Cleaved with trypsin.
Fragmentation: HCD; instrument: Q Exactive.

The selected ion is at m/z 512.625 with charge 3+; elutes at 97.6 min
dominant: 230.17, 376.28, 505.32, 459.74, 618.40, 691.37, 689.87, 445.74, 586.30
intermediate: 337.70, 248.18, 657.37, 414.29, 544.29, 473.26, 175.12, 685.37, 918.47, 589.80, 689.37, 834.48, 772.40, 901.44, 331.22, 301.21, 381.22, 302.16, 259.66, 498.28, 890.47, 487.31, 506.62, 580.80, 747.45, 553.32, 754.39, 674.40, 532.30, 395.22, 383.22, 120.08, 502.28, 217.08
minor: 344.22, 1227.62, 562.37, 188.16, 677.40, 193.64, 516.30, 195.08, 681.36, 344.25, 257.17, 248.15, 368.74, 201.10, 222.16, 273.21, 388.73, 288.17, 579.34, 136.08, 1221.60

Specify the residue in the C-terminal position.
K = lysine.

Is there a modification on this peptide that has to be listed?
Yes. To be listed: a TMT 6/10/11-plex tag on the N-terminus, carbamidomethylation on C2 and a TMT 6/10/11-plex tag on K9.

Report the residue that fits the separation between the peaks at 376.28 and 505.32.
Measured gap 129.04 versus residue mass 129.04: a match to glutamate (E).

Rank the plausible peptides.
(tmt)-RC(cam)GVSELEK(tmt) - 0.99

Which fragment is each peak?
[(193.64, "b1(2+)"), (230.17, "intact tag"), (302.16, "b3(2+)"), (376.28, "y1"), (395.22, "b5(2+)"), (459.74, "b6(2+)"), (487.31, "y2-H2O"), (505.32, "y2"), (506.62, "prec-H2O(3+)"), (580.80, "b8(2+)"), (586.30, "b3-NH3"), (618.40, "y3"), (685.37, "b4-NH3"), (747.45, "y4"), (772.40, "b5-NH3"), (834.48, "y5"), (890.47, "a6"), (901.44, "b6-NH3"), (918.47, "b6")]